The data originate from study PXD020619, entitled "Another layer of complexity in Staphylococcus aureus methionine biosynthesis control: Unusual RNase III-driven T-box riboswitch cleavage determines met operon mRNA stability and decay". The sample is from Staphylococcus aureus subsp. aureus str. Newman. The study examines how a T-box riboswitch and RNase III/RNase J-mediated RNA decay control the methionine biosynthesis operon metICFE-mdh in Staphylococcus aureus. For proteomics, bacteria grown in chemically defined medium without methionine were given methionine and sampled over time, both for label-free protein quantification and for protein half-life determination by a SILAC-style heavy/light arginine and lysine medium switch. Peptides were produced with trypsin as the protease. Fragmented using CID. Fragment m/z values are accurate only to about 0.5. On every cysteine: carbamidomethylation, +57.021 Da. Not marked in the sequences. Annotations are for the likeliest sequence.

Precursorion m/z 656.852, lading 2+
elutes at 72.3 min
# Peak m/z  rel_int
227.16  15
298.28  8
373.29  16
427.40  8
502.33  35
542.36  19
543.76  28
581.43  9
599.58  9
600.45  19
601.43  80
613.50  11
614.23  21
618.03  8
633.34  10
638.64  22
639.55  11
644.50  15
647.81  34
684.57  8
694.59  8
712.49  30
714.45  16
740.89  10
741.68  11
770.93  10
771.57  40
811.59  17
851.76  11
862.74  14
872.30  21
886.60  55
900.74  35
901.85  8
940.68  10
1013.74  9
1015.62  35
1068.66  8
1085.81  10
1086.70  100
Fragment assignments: 373.29 (y3 +STR[+10.0083]); 502.33 (y4 +E); 601.43 (y5 +V); 714.45 (y6 +I); 771.57 (y7 +G); 886.60 (y8 +D); 1015.62 (y9 +E); 1086.70 (y10 +A); 600.45 (y11²⁺ +L); 227.16 (b2 +LL); 298.28 (b3 +A); 427.40 (b4 +E); 542.36 (b5 +D); 712.49 (b7 +GI); 811.59 (b8 +V); 940.68 (b9 +E); 1068.66 (y10-H2O); 581.43 (b6-H2O); 647.81 (precursor-H2O²⁺)
Likeliest peptide: LLAEDGIVESTR[+10.0083]
Conf.: 99%
Mods: a heavy SILAC label on R12
Formula: C49[13C]6H95N11[15N]4O21
Monoisotopic mass: 1311.6910 Da
Matched intensity: 66%
Bond coverage: 9 of 11
Protein: Uncharacterized protein (NWMN_0079, A0A0H3K5L3)
Residues: 58-69
Taxon: Staphylococcus aureus
Order taken from the database: S10-R12